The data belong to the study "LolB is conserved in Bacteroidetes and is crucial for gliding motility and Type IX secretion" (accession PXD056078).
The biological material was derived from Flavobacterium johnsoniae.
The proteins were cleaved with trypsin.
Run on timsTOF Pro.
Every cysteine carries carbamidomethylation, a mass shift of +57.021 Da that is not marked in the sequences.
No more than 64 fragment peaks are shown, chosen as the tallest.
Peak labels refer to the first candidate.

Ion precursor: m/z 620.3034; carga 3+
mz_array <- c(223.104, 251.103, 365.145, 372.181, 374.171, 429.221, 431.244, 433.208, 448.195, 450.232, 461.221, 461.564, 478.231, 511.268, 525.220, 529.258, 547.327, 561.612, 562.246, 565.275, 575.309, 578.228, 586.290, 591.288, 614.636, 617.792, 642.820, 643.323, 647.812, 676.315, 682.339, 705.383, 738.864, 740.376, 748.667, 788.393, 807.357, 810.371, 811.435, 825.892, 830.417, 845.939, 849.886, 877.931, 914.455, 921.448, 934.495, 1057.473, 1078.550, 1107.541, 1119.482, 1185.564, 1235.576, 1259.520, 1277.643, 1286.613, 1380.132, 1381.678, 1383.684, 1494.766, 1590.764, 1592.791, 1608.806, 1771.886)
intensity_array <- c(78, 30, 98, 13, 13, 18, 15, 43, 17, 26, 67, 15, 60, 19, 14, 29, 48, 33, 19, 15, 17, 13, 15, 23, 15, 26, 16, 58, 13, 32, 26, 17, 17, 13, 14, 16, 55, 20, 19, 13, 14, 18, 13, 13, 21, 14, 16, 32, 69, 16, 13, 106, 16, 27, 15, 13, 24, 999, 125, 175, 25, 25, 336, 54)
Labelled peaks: 676.315 is y6 | 807.357 is y7 +M | 529.258 is y9^2 +HL | 1185.564 is y11 +GA | 642.820 is y12^2 +V | 1381.678 is y13 +P | 1494.766 is y14 +L | 1608.806 is y15 +N | 1771.886 is y16 +Y | 251.103 is b2 +SY | 365.145 is b3 +N | 478.231 is b4 +L | 682.339 is y13-H2O^2 | 877.931 is y16-NH3^2 | 921.448 is b9-H2O | 223.104 is a2 | 450.232 is a4 | 614.636 is p-NH3^3
Proposed sequence: SYNLPVGAHLMVEN(deam)GEK, 0.90
Molecular formula: C81H127N21O27S
Theoretical neutral mass: 1857.8931 Da
Mass error: -2.5 ppm
Backbone bonds with an ion: 9 of 16
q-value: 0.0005